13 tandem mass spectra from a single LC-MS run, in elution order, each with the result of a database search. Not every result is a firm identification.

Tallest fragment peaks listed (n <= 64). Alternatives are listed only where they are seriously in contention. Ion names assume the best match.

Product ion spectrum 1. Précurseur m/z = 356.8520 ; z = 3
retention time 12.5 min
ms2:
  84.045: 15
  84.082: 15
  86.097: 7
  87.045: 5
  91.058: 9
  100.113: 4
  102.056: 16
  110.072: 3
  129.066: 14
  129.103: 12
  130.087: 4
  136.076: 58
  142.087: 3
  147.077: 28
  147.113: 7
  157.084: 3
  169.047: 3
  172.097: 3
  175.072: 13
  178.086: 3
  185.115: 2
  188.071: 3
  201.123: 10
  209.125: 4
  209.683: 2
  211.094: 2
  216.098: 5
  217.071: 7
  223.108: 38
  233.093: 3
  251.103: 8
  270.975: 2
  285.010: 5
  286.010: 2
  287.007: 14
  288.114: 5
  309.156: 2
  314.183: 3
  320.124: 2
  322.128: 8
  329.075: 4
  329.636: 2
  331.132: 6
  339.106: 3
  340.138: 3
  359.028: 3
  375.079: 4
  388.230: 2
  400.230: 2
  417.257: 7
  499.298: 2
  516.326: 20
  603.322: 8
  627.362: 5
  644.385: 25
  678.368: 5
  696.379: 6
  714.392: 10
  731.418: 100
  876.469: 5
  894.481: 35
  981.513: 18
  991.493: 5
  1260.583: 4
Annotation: y1 = 147.11, y3 = 417.26, y4 = 516.33, y5 = 644.39, y6 = 731.42, y7 = 894.48, y8 = 981.51, b2 = 175.07, y1-H2O = 129.10, y1-NH3 = 130.09, y3-NH3 = 400.23, y4-NH3 = 499.30, y5-NH3 = 627.36, y5-NH3 2+ = 314.18, y6-NH3 = 714.39, y7-H2O = 876.47, b3-H2O = 320.12, a2 = 147.08, internal-SQ = 216.10, internal-SY-CO = 223.11, internal-SY-H2O = 233.09, internal-SY = 251.10, imm Q-NH3 = 84.05, imm K-NH3 = 84.08, imm Y = 136.08
Rank 1: SSYSQVRNK
Match probability: 0.99
Modifications: none
Elemental formula: C44H73N15O16
Calculated mass: 1067.5360 Da
Matched intensity: 69%
Taxon: Homo sapiens

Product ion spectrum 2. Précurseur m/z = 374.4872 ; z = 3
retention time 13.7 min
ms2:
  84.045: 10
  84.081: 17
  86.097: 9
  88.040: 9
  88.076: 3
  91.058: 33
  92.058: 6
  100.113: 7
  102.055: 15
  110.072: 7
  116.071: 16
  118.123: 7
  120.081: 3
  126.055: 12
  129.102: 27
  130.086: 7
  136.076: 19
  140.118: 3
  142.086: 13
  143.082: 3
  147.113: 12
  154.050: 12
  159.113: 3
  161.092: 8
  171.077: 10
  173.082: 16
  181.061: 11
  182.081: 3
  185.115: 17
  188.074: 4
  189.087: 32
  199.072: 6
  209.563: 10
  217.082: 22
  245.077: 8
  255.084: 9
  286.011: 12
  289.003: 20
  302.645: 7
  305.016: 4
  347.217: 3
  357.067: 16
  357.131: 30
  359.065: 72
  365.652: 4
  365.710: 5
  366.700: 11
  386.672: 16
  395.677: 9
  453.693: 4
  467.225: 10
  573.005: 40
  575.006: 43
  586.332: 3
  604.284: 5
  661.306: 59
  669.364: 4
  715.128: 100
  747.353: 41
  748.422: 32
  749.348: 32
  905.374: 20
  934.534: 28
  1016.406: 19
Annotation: y1 = 182.08, y3 = 467.23, y4 = 604.28, y4 2+ = 302.65, y5 = 661.31, y6 2+ = 395.68, y7 = 905.37, b2 = 217.08, y6-H2O 2+ = 386.67, y8-H2O = 1016.41, b2-H2O = 199.07, a2 = 189.09, imm E-H2O = 84.05, imm D = 88.04, imm E = 102.06, imm H = 110.07, imm Y = 136.08
Rank 1: SEDEGHREY
Match probability: 0.99
Modifications: none
Elemental formula: C45H64N14O20
Calculated mass: 1120.4421 Da
Matched intensity: 25%
Taxon: Homo sapiens

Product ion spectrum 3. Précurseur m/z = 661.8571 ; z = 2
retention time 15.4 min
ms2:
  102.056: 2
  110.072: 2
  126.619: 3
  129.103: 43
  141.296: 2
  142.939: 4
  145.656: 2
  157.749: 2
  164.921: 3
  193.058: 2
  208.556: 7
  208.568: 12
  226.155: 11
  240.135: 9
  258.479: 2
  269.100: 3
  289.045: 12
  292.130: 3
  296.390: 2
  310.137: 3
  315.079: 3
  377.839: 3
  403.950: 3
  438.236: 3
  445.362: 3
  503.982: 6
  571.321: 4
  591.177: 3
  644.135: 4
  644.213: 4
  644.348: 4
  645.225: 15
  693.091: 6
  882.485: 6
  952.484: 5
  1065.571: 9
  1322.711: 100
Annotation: y2 = 310.14, y3 = 438.24, y7 = 952.48, y8 = 1065.57, b9 2+ = 571.32, y2-H2O = 292.13, b2-H2O = 240.14, parent = 1322.71, imm E = 102.06
Rank 1: KELETRQKQY
Match probability: 0.90
Modifications: none
Elemental formula: C57H95N17O19
Calculated mass: 1321.6990 Da
Matched intensity: 44%
Taxon: Homo sapiens

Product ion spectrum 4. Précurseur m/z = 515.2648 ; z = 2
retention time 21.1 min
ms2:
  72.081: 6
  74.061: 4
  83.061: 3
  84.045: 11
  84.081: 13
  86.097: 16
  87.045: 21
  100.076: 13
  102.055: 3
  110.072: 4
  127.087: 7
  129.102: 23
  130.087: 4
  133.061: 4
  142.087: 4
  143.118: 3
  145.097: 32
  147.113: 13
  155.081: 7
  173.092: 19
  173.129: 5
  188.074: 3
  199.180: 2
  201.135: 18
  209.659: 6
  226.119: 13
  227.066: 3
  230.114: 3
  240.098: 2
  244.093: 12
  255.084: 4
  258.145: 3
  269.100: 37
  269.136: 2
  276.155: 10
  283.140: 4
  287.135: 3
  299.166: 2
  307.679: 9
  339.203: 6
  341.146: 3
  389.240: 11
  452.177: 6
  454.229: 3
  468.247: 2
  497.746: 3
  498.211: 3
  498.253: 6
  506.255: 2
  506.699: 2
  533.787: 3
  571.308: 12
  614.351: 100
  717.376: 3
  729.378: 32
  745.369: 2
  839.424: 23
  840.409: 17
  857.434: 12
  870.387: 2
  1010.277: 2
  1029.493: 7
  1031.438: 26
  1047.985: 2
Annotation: y1 = 147.11, y2 = 276.16, y3 = 389.24, y5 = 614.35, y5 2+ = 307.68, y6 = 729.38, y7 = 857.43, b2 = 173.09, y1-H2O = 129.10, y1-NH3 = 130.09, y2-H2O = 258.15, y5-NH3 2+ = 299.17, y7-H2O = 839.42, y7-NH3 = 840.41, b2-H2O = 155.08, b3-H2O = 283.14, a2 = 145.10, parent-H2O 2+ = 506.26, internal-PQ = 226.12, internal-TQ = 230.11, internal-QD = 244.09, internal-PQI = 339.20, internal-QDP = 341.15, internal-DPQI = 454.23, internal-PQIE = 468.25, imm T = 74.06, imm E-H2O = 84.05, imm K-NH3 = 84.08, imm L/I = 86.10, imm E = 102.06
Rank 1: ATQDPQIEK
Match probability: 0.99
Modifications: none
Elemental formula: C43H72N12O17
Calculated mass: 1028.5138 Da
Matched intensity: 64%
Taxon: Homo sapiens

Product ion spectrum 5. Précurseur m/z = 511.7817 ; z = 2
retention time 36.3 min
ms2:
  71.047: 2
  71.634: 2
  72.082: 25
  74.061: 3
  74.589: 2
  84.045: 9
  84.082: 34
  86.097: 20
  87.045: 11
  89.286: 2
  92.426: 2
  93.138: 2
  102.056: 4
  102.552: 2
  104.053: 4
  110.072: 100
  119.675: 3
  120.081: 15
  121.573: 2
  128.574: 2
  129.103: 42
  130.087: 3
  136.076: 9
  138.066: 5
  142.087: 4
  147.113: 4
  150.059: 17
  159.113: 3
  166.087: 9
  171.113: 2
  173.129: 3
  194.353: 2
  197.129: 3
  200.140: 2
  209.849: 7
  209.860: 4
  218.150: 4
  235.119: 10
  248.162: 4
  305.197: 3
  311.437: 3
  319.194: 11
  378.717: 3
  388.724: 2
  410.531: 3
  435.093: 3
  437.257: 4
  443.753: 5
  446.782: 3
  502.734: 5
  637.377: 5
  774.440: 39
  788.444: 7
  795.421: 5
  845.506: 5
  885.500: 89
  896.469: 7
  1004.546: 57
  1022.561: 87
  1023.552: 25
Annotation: y1 = 150.06, y7 = 788.44, y8 = 885.50, b2 = 235.12, b7 = 774.44, b8 2+ = 437.26, b7-H2O 2+ = 378.72, parent = 1022.56, internal-PVRGVQ = 637.38, imm V = 72.08, imm Q-NH3 = 84.05, imm M = 104.05, imm H = 110.07
Rank 1: HPVRGVQVM
Match probability: 0.95
Modifications: none
Elemental formula: C44H75N15O11S
Calculated mass: 1021.5491 Da
Matched intensity: 53%
Taxon: Homo sapiens

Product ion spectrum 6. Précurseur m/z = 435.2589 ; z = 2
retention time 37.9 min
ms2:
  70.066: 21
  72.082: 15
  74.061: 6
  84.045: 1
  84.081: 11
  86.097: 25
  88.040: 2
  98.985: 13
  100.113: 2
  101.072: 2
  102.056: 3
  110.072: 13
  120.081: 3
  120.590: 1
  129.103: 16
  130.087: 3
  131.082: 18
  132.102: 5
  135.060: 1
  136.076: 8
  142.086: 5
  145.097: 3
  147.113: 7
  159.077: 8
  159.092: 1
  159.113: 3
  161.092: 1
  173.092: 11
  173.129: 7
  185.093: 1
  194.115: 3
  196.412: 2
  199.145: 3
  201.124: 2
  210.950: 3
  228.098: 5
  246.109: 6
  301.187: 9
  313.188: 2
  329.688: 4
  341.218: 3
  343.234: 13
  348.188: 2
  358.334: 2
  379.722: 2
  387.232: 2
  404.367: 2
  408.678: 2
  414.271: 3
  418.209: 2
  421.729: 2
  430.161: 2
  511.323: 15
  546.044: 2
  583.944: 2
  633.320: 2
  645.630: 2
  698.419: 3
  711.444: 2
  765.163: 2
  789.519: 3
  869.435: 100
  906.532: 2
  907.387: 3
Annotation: y1 = 147.11, y3 = 343.23, y4 = 414.27, y5 = 511.32, y7 = 711.44, b2 = 159.08, b3 = 246.11, y1-H2O = 129.10, y1-NH3 = 130.09, b3-H2O = 228.10, a2 = 131.08, imm P = 70.07, imm V = 72.08, imm K-NH3 = 84.08, imm L/I = 86.10
Rank 1: SASLPAPVK
Match probability: 0.99
Modifications: none
Elemental formula: C39H68N10O12
Calculated mass: 868.5018 Da
Matched intensity: 39%
Taxon: Homo sapiens

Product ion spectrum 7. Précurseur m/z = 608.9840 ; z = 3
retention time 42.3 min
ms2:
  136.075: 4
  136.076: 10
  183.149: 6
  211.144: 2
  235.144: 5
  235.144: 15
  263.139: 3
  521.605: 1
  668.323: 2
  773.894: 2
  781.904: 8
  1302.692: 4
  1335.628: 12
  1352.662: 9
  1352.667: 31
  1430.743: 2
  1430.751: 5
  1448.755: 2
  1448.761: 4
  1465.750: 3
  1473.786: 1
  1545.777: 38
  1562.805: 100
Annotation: y11 = 1352.67, y12 = 1465.75, y13 = 1562.81, y13 2+ = 781.90, y13 3+ = 521.61, b2 = 263.14, y11-NH3 2+ = 668.32, y13-NH3 = 1545.78, a1 = 136.08, a2 = 235.14, internal-PL-CO = 183.15, internal-PL = 211.14, imm Y = 136.08
Rank 1: YVPLPRHLSERSEQN
Match probability: 0.60

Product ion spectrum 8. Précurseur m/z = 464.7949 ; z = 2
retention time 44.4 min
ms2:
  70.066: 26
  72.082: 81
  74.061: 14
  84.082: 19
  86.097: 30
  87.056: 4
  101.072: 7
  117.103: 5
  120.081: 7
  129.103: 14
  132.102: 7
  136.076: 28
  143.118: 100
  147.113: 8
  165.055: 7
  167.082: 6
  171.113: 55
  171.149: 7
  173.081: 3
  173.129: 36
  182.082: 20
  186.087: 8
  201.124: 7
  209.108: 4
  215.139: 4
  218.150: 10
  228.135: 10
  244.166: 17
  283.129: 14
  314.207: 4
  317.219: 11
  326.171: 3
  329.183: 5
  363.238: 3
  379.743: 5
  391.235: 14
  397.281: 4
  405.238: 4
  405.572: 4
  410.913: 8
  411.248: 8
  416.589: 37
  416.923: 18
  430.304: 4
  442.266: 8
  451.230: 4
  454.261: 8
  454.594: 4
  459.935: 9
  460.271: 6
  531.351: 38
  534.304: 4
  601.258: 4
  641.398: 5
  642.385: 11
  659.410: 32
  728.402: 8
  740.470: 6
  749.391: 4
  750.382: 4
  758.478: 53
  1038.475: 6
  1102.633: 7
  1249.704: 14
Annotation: y1 = 147.11, y2 = 218.15, y3 = 317.22, y4 = 430.30, y5 = 531.35, y6 = 659.41, y7 = 758.48, y7 2+ = 379.74, b2 = 171.11, y1-H2O = 129.10, y2-NH3 = 201.12, y6-H2O = 641.40, y6-NH3 = 642.39, y7-H2O = 740.47, a2 = 143.12, internal-TL = 215.14, internal-VQ = 228.14, internal-TLV = 314.21, internal-VQT = 329.18, internal-VQTL = 442.27, imm V = 72.08, imm T = 74.06, imm K-NH3 = 84.08, imm L/I = 86.10, imm Q = 101.07
Rank 1: AVVQTLVAK
Match probability: 0.99
Modifications: none
Elemental formula: C42H77N11O12
Calculated mass: 927.5753 Da
Matched intensity: 59%
Taxon: Homo sapiens

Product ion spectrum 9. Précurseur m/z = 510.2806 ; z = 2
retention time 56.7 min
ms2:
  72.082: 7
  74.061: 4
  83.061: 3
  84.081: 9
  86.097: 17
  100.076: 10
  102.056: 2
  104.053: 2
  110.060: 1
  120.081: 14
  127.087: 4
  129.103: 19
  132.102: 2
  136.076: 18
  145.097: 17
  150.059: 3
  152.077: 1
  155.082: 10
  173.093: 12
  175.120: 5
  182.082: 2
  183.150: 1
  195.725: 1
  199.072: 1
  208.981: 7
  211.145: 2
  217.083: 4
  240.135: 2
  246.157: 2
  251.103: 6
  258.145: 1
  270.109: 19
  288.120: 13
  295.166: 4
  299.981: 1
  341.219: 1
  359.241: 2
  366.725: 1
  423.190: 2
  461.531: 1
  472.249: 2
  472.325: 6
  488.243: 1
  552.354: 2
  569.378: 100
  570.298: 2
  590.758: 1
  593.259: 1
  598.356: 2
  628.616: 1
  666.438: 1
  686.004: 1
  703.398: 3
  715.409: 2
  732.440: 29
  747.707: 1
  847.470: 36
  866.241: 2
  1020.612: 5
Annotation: y1 = 175.12, y2 = 246.16, y3 = 359.24, y4 = 472.33, y5 = 569.38, y6 = 732.44, y6 2+ = 366.73, y7 = 847.47, b2 = 173.09, b3 = 288.12, y5-NH3 = 552.35, y6-NH3 = 715.41, b2-H2O = 155.08, b3-H2O = 270.11, a2 = 145.10, internal-PL-CO = 183.15, internal-TD-H2O = 199.07, internal-PL = 211.15, internal-TD = 217.08, imm T = 74.06, imm L/I = 86.10, imm Y = 136.08
Rank 1: ATDYPLIAR
Match probability: 0.99
Modifications: none
Elemental formula: C46H74N12O14
Calculated mass: 1018.5447 Da
Matched intensity: 70%
Taxon: Homo sapiens

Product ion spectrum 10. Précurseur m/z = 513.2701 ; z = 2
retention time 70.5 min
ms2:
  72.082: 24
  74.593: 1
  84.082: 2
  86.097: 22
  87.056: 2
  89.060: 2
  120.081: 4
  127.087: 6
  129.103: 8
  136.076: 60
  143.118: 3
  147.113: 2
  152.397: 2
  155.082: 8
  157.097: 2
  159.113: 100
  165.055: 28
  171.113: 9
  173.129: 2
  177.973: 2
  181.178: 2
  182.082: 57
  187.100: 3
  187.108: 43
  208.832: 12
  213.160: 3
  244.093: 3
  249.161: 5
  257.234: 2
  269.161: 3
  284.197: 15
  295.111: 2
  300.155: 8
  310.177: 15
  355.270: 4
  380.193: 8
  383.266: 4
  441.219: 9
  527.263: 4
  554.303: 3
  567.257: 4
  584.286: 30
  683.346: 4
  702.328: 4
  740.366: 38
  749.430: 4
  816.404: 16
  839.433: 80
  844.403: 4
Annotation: y1 = 147.11, y2 = 310.18, y3 = 441.22, y4 = 554.30, y5 = 683.35, y6 = 740.37, y7 = 839.43, b2 = 187.11, y1-H2O = 129.10, a2 = 159.11, internal-VG = 157.10, internal-MY = 295.11, internal-GEL = 300.16, imm V = 72.08, imm K-NH3 = 84.08, imm L/I = 86.10, imm Y = 136.08
Rank 1: SVVGELMYK
Match probability: 0.99
Modifications: none
Elemental formula: C46H76N10O14S
Calculated mass: 1024.5263 Da
Matched intensity: 63%
Taxon: Homo sapiens

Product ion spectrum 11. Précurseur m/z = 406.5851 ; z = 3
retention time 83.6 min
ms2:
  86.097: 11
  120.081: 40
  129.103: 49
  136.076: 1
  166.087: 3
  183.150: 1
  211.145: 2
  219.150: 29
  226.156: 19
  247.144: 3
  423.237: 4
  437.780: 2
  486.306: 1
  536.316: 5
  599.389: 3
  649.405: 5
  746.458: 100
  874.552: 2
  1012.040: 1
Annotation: y1 = 166.09, y3 = 423.24, y4 = 536.32, y5 = 649.41, y6 = 746.46, y7 = 874.55, y7 2+ = 437.78, y8 2+ = 486.31, b2 = 247.14, a2 = 219.15, internal-PL-CO = 183.15, internal-PL = 211.15, internal-PK = 226.16, imm L/I = 86.10, imm F = 120.08
Rank 1: VFPKPLITRF
Match probability: 0.99
Modifications: none
Elemental formula: C61H96N14O12
Calculated mass: 1216.7332 Da
Matched intensity: 80%
Taxon: Homo sapiens

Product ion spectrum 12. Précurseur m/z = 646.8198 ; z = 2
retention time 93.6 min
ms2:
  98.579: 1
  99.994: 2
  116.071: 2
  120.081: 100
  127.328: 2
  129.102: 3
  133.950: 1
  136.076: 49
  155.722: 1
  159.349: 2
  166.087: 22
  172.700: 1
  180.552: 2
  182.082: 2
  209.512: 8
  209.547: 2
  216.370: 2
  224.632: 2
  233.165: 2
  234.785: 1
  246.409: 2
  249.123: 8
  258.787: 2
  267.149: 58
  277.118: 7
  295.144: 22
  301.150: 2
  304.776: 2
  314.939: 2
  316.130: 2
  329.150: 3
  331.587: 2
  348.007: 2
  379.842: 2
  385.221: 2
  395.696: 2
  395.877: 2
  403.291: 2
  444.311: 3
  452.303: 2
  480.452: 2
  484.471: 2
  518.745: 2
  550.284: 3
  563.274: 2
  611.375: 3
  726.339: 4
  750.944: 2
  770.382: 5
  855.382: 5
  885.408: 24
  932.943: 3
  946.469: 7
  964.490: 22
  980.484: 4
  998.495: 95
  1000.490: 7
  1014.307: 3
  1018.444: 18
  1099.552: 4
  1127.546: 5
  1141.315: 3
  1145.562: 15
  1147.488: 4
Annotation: y1 = 166.09, y2 = 329.15, y6 = 770.38, y7 = 885.41, y8 = 998.50, y9 = 1145.56, b2 = 295.14, b8 = 964.49, b9 = 1127.55, y8-H2O = 980.48, b8-H2O = 946.47, a2 = 267.15, a9 = 1099.55, internal-IDR = 385.22, imm F = 120.08, imm Y = 136.08
Rank 1: FFIDRPSTYF
Match probability: 0.99
Modifications: none
Elemental formula: C64H85N13O16
Calculated mass: 1291.6237 Da
Matched intensity: 76%
Taxon: Homo sapiens
Probable second peptide in the scan: FEYEYAMRW (2+, m/z 647.78): b2 = 277.12, y4 = 563.27, y5 = 726.34, y6 = 855.38, y7 = 1018.44, y8 = 1147.49

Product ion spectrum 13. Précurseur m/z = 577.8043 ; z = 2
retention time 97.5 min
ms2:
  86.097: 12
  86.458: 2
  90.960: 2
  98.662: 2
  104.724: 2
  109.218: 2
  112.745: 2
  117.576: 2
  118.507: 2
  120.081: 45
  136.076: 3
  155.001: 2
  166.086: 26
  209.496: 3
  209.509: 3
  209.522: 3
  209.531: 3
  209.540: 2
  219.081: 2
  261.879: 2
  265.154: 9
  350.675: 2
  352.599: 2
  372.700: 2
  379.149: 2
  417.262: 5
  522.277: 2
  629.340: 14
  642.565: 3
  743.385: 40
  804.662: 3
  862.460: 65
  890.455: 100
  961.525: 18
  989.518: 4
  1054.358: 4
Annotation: y1 = 166.09, y2 = 265.15, b3 = 417.26, b5 = 629.34, b6 = 743.39, b7 = 890.46, b8 = 989.52, a7 = 862.46, a8 = 961.53, imm L/I = 86.10, imm F = 120.08
Rank 1: IFRPDNFVF
Match probability: 0.99
Modifications: none
Elemental formula: C57H79N13O13
Calculated mass: 1153.5920 Da
Matched intensity: 86%

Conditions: Sampled organism(s): Homo sapiens. The sample: material: lung tumor tissue; clinical group: non-small cell lung carcinoma; extract: MHC class I immunoprecipitation (W6/32), eluted peptides. The peptides under study were measured in the absence of a protease digestion step. The experiment used orbitrap as its mass spectrometer.